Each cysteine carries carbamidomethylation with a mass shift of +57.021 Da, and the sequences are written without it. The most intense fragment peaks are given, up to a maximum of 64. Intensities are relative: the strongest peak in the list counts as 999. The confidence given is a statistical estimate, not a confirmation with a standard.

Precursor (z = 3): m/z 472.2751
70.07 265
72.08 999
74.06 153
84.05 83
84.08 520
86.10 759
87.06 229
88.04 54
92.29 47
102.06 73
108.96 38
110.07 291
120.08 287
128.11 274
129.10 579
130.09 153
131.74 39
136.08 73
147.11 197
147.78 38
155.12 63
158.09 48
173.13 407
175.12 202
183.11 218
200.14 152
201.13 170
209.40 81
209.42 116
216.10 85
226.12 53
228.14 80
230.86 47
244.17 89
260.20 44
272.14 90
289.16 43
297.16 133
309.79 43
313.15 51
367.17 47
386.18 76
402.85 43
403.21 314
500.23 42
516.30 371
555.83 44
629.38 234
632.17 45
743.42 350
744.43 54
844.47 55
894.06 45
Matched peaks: [(175.12, "y1"), (289.16, "y2"), (403.21, "y3"), (516.30, "y4"), (629.38, "y5"), (743.42, "y6"), (844.47, "y7"), (158.09, "y1-NH3"), (272.14, "y2-NH3"), (386.18, "y3-NH3"), (72.08, "V immonium"), (74.06, "T immonium"), (84.08, "K-NH3 immonium"), (86.10, "L/I immonium"), (87.06, "N immonium"), (744.43, "y6 isotope")]
Assignment: [Acetyl]-TTVKVTNLLNNR
Posterior probability: 99%
Molecular formula: C60H107N19O20
Monoisotopic mass: 1413.7940 Da
Precursor mass error: +6.7 ppm
Measured neutral mass: 1413.803 Da

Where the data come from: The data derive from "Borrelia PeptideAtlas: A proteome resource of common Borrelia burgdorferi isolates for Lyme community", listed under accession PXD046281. Biological source: Borreliella burgdorferi. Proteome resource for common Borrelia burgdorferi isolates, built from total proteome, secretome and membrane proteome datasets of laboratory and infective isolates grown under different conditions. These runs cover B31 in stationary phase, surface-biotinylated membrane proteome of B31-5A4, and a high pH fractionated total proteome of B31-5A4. Conditions of this sample: strain: B31; time: stationary phase; method: Q Exactive.